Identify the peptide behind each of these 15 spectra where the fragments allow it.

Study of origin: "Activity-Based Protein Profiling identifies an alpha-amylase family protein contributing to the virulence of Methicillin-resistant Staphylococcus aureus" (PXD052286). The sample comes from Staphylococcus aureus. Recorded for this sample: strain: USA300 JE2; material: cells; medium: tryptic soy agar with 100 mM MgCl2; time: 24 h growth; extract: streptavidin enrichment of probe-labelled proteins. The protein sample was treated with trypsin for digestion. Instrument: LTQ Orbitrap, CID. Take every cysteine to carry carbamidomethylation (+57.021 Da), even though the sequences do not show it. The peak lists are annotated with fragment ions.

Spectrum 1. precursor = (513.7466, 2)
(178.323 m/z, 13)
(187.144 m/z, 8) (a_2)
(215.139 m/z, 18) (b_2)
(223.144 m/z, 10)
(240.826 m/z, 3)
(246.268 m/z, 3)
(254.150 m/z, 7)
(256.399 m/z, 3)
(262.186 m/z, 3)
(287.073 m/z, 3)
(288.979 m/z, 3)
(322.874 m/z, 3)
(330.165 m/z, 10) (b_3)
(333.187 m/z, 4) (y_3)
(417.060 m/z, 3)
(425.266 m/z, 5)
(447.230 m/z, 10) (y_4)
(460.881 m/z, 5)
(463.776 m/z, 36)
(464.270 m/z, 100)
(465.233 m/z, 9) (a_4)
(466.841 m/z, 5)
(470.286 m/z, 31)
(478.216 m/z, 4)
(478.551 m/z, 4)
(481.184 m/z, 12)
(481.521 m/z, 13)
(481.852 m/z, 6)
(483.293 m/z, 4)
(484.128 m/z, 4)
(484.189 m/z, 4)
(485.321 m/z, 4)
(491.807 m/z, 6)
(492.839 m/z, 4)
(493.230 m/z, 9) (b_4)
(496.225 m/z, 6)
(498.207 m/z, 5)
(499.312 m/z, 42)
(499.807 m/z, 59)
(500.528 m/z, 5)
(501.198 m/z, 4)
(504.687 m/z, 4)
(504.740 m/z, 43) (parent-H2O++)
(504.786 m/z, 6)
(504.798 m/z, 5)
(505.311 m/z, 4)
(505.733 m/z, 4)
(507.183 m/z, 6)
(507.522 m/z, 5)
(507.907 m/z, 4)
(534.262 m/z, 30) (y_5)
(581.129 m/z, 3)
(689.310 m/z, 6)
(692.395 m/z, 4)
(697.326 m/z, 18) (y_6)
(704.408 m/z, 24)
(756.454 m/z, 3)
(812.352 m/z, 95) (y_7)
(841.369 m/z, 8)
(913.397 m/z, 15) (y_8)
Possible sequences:
1. ITDYSNASR: high
Share of listed intensity explained: 34%; Organism: Staphylococcus aureus; Neutral mass: 1025.479 Da; Cleavage: one end was not made by the enzyme; Order not fixed by the main ion series: A7-R9

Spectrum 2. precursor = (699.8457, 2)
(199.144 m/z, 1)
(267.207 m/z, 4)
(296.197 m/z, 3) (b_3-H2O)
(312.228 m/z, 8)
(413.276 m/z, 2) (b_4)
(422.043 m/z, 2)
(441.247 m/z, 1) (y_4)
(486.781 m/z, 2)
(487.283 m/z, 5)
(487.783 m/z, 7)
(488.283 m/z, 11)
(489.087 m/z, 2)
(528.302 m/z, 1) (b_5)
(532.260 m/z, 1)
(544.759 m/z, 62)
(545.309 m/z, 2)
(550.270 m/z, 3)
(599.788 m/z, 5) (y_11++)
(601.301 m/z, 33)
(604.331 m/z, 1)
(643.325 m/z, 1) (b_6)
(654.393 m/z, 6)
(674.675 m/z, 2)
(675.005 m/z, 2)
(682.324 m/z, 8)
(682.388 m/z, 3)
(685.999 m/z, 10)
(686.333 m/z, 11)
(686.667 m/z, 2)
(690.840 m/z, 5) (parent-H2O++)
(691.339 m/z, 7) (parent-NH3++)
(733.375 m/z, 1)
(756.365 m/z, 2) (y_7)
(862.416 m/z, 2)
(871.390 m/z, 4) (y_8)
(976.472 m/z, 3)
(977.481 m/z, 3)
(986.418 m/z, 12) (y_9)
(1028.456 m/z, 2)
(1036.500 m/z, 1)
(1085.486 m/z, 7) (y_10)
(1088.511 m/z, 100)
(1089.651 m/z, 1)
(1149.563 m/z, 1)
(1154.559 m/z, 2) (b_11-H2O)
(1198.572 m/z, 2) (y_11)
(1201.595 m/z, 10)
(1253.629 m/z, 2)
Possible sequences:
1. VTIVDDNSNTIAH: fairly high
Share of listed intensity explained: 14%; Neutral mass: 1397.677 Da; Cleavage: one end was not made by the enzyme; Order not fixed by the main ion series: V1-T2, N7-N9, T10-H13

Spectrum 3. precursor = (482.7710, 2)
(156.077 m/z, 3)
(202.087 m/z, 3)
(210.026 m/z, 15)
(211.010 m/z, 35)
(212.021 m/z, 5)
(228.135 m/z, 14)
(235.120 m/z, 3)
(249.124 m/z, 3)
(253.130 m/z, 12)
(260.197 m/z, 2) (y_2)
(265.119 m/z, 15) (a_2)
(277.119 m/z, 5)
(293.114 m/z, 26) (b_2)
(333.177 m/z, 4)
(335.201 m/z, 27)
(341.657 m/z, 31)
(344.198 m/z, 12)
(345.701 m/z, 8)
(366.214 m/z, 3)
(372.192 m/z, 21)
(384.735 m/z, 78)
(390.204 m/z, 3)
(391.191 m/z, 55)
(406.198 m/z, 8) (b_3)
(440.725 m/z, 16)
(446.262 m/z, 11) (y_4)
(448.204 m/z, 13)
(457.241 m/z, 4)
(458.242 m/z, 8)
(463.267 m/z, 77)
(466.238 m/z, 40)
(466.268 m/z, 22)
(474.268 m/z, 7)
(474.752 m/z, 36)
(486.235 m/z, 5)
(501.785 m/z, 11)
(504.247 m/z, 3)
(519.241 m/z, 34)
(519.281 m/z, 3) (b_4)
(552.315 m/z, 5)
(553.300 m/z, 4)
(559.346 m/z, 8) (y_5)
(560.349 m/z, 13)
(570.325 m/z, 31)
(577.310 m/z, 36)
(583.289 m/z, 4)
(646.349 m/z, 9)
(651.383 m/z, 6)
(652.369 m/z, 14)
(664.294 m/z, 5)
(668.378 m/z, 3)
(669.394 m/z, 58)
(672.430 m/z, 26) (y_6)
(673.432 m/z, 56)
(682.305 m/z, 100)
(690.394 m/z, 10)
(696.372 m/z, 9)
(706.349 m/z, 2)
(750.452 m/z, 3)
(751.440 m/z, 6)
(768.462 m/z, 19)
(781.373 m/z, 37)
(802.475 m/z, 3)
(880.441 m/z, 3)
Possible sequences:
1. YELIGELK: low
Neutral mass: 963.527 Da

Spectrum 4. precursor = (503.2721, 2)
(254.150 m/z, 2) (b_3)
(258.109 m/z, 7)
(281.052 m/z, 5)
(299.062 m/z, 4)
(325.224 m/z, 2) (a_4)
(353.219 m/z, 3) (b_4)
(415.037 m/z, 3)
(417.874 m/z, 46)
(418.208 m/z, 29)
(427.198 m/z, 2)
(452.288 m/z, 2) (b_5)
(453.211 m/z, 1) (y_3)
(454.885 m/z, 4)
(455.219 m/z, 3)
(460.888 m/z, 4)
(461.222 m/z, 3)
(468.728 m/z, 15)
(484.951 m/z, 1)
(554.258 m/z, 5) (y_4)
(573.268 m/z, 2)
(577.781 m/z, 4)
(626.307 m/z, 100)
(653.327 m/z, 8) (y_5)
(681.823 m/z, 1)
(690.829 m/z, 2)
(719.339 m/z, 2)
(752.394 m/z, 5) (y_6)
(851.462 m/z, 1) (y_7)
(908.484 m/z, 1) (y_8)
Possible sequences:
1. PGVVVTYDR: fairly high
Share of listed intensity explained: 11%; Organism: Staphylococcus aureus; Neutral mass: 1004.530 Da; Order not fixed by the main ion series: Y7-R9

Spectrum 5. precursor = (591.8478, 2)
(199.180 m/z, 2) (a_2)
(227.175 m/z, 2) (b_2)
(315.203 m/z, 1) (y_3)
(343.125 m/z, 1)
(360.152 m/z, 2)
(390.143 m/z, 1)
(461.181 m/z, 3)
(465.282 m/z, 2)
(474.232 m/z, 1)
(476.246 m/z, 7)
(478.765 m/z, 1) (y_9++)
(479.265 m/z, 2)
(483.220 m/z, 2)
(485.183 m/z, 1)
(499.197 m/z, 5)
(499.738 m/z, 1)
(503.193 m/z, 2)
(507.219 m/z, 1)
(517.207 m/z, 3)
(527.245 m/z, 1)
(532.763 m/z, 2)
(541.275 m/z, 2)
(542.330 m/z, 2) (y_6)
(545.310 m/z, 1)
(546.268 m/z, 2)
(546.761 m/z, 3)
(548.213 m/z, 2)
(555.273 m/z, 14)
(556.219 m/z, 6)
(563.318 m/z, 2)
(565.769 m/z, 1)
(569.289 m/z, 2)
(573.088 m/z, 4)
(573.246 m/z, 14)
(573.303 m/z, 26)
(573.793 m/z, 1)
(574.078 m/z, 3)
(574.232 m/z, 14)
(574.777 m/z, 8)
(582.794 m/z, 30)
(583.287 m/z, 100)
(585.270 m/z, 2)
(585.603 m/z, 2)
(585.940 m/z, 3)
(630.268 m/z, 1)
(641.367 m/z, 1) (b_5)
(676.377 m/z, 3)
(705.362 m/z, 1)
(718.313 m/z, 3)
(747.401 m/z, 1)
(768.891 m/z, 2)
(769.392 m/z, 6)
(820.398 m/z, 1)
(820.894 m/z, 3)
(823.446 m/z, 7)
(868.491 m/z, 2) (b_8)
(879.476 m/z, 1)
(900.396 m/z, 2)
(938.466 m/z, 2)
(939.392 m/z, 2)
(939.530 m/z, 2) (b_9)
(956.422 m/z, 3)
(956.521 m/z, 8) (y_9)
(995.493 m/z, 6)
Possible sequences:
1. IIWDIGGIAPK: very low
Neutral mass: 1181.681 Da

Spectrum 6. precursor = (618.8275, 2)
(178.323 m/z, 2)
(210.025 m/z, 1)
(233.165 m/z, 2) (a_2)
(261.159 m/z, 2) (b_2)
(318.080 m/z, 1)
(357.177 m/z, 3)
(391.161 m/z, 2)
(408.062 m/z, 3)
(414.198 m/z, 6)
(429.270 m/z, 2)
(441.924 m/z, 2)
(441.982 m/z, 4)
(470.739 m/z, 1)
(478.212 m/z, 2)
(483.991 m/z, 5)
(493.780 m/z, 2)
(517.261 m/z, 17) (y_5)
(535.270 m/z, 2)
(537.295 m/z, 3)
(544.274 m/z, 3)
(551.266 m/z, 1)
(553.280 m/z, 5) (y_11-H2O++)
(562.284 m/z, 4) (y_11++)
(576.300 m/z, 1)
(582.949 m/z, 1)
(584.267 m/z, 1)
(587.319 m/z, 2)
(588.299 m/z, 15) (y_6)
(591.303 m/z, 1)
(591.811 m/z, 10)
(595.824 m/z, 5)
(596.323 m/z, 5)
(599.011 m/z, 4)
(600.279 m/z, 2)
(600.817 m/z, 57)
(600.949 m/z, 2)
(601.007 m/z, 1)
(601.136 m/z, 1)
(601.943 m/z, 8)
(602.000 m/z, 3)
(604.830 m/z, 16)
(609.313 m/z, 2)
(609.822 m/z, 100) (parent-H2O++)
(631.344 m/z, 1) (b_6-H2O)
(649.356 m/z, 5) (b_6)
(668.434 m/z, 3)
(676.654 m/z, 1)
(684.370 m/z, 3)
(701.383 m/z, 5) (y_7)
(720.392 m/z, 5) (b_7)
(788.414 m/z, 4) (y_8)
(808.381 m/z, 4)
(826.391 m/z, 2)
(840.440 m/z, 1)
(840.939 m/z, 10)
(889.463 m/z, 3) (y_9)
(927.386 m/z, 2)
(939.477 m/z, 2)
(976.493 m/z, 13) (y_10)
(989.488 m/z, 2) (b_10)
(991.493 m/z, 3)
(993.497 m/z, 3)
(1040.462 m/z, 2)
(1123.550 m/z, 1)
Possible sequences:
1. LFSTSLAPGDTK: high
Share of listed intensity explained: 47%; Organism: Staphylococcus aureus; Neutral mass: 1235.640 Da; Cleavage: one end was not made by the enzyme; Order not fixed by the main ion series: P8-D10, T11-K12

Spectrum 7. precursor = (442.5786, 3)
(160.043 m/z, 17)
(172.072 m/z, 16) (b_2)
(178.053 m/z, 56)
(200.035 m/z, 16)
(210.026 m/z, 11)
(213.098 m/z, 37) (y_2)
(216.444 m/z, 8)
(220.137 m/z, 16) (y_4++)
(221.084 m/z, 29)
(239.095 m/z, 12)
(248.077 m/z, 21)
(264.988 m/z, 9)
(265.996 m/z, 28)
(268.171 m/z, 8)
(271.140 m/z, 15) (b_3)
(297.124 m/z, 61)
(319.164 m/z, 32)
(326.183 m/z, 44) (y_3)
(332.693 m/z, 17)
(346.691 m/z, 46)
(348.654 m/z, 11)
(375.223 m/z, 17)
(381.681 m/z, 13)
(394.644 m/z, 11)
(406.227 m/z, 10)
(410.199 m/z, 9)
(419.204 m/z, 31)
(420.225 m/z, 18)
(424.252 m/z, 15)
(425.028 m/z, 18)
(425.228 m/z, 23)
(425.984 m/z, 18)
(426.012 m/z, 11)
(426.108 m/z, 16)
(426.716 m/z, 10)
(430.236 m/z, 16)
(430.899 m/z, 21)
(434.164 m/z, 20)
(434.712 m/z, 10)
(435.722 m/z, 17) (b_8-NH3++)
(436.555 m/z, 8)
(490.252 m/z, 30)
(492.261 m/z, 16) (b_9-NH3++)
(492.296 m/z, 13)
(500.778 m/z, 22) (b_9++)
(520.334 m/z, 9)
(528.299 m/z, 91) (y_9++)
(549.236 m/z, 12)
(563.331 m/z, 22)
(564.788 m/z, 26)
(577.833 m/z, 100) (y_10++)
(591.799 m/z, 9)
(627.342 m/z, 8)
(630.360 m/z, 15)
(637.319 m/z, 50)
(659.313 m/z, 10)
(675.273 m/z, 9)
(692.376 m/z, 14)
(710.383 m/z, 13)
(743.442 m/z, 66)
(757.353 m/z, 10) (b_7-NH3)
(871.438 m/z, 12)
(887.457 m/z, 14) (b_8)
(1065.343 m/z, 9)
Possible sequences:
1. GNVDKPYIIIGH: medium
Neutral mass: 1324.714 Da

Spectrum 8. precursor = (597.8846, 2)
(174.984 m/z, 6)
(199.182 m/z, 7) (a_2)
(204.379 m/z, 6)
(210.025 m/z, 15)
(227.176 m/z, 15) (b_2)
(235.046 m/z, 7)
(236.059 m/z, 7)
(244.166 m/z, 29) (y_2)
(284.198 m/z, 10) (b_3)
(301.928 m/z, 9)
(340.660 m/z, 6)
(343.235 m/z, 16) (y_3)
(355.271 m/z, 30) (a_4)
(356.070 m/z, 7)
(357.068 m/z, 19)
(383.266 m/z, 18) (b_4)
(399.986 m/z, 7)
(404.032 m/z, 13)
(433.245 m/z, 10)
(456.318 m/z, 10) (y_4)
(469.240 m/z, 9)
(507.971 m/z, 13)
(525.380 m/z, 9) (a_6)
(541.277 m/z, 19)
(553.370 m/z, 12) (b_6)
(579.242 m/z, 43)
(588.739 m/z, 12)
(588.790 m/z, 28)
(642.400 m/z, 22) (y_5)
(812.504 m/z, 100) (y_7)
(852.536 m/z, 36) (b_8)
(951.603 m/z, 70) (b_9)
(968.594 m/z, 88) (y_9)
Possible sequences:
1. LLGVGLWLVPK: low
2. LLGVGLWIVPK: low
Neutral mass: 1193.755 Da

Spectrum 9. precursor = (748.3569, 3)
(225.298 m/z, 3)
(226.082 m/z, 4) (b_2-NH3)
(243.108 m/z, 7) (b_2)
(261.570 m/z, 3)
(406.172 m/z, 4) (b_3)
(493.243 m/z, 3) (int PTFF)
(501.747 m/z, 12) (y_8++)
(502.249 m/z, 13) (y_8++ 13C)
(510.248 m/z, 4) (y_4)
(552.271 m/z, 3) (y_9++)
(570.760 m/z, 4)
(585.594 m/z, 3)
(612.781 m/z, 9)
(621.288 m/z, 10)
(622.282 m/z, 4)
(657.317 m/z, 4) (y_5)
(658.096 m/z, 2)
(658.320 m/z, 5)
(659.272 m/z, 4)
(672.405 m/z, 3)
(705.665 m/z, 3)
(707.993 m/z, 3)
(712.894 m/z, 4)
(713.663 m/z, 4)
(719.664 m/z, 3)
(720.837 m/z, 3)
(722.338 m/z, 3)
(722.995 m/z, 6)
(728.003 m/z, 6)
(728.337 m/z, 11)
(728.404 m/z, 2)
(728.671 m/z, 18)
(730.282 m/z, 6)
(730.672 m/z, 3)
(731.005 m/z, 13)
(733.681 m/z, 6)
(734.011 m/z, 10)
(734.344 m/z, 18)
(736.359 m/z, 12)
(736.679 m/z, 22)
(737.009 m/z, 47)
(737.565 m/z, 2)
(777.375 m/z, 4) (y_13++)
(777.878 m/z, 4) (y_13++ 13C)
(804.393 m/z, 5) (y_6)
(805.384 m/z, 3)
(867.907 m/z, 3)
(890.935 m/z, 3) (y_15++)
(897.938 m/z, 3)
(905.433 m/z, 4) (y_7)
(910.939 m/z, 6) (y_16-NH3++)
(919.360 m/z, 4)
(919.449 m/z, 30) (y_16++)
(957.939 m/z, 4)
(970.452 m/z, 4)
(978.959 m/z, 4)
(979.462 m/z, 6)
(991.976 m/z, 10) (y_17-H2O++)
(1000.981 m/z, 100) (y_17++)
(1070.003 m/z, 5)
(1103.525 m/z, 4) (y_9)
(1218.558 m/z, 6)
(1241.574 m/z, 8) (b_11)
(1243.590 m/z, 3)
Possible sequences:
1. NQYGNLSLLDTPTFFFGMR with a sodium ion in place of a proton (+21.982 Da) (unlocalised): fairly high
Organism: Staphylococcus aureus; Neutral mass: 2242.049 Da

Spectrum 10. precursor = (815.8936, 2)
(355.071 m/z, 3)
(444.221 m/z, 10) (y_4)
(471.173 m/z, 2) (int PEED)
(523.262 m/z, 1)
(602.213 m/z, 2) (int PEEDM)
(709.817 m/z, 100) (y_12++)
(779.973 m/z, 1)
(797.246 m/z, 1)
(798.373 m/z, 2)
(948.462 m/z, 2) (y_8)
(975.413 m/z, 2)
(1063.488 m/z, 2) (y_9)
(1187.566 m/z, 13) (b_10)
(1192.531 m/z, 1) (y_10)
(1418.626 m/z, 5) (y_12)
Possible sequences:
1. IVPEEDMPYLPDGR: fairly high
Share of listed intensity explained: 94%; Organism: Staphylococcus aureus; Neutral mass: 1629.773 Da; Order not fixed by the main ion series: I1-V2, P3-E4, M7-L10, P11-R14

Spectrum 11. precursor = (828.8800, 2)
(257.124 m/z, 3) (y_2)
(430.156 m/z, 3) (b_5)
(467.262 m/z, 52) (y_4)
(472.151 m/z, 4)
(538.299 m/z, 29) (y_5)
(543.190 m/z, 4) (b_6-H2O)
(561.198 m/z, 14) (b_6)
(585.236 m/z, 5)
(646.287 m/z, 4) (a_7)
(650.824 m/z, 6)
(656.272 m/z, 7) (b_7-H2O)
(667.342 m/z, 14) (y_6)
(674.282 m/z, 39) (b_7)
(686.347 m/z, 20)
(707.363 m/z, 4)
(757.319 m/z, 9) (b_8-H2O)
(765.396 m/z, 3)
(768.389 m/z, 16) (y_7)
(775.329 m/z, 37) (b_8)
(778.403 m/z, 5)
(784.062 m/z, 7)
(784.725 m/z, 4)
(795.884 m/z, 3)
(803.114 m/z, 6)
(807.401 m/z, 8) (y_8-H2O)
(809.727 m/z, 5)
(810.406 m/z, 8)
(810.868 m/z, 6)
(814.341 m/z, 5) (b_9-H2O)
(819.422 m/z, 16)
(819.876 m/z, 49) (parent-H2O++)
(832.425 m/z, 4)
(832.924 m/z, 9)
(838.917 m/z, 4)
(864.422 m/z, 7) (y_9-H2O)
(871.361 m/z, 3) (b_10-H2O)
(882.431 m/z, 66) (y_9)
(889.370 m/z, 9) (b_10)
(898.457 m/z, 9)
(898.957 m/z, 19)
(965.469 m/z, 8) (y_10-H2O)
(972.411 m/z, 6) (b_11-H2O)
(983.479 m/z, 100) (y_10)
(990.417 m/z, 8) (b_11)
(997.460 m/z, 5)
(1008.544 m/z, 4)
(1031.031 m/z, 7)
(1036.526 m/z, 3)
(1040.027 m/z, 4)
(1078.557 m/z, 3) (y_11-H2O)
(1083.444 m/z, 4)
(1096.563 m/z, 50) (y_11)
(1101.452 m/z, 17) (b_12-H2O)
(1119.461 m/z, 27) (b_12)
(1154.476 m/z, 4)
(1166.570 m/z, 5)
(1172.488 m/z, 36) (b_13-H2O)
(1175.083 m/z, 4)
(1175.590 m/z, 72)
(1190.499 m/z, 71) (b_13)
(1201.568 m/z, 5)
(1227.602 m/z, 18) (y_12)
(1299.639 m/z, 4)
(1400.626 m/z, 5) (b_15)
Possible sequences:
1. GDADAMITGGTEAPITH: high
Share of listed intensity explained: 73%; Neutral mass: 1655.745 Da; Cleavage: one end was not made by the enzyme; Order not fixed by the main ion series: G1-A5, P14-I15, T16-H17

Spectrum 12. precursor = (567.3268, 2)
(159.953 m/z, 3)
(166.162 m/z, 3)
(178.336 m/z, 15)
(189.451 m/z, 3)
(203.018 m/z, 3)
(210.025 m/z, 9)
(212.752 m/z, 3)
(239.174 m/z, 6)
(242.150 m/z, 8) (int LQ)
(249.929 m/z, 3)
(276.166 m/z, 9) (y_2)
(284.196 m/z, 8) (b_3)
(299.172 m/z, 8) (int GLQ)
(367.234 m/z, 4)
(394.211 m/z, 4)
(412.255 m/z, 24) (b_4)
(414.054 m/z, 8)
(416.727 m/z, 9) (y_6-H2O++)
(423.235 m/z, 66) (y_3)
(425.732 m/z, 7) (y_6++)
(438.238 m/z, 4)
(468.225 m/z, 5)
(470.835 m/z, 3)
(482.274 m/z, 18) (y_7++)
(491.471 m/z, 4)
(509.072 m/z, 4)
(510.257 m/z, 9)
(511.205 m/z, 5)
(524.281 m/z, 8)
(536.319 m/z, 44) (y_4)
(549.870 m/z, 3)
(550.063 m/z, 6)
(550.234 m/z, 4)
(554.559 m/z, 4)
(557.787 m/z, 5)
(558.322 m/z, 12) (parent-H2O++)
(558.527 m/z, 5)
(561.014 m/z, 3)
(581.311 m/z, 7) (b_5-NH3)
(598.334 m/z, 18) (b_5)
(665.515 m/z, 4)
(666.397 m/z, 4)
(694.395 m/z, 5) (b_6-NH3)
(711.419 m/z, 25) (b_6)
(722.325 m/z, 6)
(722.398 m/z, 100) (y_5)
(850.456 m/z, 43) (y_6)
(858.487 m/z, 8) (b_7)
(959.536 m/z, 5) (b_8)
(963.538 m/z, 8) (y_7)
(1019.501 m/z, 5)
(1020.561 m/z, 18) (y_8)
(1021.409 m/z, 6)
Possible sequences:
1. IGLQWIFTR: high
Share of listed intensity explained: 74%; Organism: Staphylococcus aureus; Neutral mass: 1132.639 Da; Cleavage: one end was not made by the enzyme; Order not fixed by the main ion series: none

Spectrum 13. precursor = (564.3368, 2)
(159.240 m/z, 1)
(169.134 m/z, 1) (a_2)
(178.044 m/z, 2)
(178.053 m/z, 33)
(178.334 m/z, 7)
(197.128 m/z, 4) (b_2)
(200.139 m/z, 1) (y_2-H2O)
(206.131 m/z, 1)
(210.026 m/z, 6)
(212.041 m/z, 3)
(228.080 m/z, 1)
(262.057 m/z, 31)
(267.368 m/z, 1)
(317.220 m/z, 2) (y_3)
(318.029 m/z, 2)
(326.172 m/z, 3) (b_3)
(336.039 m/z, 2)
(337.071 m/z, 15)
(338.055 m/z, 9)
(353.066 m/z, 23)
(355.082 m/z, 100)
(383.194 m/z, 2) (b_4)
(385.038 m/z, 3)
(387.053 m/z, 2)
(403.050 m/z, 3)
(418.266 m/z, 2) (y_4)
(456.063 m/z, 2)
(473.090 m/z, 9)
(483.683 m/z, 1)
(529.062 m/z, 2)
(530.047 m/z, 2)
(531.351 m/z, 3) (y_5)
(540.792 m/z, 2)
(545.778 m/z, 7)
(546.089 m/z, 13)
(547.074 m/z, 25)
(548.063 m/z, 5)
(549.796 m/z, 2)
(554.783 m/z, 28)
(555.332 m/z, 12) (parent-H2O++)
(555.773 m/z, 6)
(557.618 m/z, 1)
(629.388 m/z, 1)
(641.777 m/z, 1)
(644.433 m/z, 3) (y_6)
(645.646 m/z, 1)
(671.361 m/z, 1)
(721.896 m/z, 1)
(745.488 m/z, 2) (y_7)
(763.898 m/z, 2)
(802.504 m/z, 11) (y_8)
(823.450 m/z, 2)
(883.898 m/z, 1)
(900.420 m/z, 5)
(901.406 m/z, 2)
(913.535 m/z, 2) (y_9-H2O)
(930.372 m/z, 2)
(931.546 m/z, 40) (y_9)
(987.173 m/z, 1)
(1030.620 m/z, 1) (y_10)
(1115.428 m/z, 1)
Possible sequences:
1. PVEGTILTVAK: high
Share of listed intensity explained: 19%; Organism: Staphylococcus aureus; Neutral mass: 1126.659 Da; Order not fixed by the main ion series: V9-K11

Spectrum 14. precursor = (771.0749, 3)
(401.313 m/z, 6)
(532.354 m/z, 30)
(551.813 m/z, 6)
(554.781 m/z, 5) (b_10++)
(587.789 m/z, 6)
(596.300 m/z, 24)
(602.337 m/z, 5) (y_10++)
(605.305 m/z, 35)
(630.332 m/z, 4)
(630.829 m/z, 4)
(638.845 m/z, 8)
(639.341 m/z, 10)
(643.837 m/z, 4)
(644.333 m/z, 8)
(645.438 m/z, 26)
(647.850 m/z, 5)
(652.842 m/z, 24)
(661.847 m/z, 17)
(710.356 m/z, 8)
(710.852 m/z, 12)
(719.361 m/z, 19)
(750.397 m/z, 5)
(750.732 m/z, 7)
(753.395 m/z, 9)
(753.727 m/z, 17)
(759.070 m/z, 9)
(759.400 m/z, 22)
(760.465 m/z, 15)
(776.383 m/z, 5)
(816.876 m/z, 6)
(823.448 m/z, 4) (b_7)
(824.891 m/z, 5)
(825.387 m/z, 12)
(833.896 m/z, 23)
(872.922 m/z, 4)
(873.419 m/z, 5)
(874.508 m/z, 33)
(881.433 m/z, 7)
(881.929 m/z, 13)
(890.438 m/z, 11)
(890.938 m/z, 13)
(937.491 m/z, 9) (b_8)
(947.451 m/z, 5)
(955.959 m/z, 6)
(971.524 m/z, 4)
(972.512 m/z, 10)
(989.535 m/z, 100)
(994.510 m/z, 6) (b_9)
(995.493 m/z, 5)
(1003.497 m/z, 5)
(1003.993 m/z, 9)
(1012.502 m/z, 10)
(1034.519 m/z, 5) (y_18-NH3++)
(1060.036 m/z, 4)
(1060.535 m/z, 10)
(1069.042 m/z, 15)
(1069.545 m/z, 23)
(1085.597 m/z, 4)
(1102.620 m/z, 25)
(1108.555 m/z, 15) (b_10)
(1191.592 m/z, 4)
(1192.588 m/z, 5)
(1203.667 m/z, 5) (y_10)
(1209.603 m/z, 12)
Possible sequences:
1. IITHPNFNGNLLDNDIM[Oxidation]LIK: low
Neutral mass: 2310.203 Da

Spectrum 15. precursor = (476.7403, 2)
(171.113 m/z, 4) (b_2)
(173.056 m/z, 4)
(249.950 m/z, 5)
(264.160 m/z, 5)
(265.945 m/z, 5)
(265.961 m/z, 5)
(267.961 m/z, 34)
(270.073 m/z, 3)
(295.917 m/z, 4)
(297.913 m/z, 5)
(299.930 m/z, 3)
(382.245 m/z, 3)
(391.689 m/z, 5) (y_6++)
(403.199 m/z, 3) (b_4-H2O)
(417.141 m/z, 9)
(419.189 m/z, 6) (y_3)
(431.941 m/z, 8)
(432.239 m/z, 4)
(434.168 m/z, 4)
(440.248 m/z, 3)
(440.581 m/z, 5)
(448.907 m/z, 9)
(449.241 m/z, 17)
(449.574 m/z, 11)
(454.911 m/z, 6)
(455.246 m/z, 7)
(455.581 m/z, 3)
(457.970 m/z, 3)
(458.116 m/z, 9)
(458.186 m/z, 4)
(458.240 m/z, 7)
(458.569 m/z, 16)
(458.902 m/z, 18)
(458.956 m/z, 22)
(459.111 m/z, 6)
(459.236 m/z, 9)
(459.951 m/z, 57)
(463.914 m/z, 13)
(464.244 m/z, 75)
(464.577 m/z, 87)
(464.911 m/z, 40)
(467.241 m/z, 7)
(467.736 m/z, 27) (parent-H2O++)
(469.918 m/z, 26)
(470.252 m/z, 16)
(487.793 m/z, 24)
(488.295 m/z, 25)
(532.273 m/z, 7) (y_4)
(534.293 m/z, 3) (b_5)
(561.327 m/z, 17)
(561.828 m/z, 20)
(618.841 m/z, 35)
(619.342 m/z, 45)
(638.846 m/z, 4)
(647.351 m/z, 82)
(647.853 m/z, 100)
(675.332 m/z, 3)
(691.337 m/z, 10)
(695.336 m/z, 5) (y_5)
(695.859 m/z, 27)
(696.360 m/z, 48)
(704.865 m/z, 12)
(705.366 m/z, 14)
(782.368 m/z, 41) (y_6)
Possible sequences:
1. AVSYLEDR: low
Neutral mass: 951.466 Da